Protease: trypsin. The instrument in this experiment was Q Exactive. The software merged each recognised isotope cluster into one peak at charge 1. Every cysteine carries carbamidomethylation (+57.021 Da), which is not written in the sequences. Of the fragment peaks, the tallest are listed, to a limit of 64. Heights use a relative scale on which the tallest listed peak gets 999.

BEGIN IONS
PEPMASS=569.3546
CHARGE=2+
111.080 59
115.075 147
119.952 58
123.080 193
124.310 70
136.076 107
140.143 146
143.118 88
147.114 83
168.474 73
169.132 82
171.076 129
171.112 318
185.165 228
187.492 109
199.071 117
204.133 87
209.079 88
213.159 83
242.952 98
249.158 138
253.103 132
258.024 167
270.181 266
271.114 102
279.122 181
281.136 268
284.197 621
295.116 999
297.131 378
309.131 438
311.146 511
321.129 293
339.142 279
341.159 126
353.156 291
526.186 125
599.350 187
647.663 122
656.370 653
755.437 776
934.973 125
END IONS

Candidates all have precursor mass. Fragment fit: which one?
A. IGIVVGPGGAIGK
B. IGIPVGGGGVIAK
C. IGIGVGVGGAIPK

Pick A, IGIVVGPGGAIGK.

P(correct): 99%
Ion assignments:
a2	143.12
y1	147.11
b2	171.11
y2	204.13
internal-GIV	270.18
b3	284.20
y7	599.35
y8	656.37
y9	755.44